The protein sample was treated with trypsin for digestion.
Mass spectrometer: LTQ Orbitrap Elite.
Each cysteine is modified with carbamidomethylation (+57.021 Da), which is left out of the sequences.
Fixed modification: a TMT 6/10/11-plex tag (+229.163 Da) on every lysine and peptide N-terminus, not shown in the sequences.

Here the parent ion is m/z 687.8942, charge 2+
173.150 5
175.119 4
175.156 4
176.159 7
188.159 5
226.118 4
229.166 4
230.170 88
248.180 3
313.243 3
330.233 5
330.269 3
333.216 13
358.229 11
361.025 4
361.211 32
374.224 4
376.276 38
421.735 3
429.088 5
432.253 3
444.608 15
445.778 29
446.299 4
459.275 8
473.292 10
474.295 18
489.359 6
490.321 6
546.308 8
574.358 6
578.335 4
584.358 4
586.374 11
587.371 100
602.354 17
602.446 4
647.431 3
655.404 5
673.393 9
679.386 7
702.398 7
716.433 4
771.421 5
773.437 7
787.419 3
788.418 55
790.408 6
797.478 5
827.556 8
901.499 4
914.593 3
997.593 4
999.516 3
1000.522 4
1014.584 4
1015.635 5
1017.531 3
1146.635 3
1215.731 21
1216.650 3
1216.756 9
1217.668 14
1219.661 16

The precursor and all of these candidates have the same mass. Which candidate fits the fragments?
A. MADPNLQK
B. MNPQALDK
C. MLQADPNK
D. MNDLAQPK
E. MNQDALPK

C

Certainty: 99%
Marked peaks:
m/z 587.371: y3
m/z 230.170: whole tag
m/z 788.418: b5
m/z 376.276: y1
m/z 361.211: b1
m/z 474.295: b2
m/z 602.354: b3
m/z 333.216: a1
m/z 473.292: y2-NH3
m/z 673.393: b4
m/z 679.386: precursor-NH3²⁺
m/z 773.437: y5
m/z 702.398: y4
m/z 490.321: y2
m/z 574.358: a3
m/z 901.499: y6
m/z 1014.584: y7
m/z 446.299: a2
m/z 999.516: b7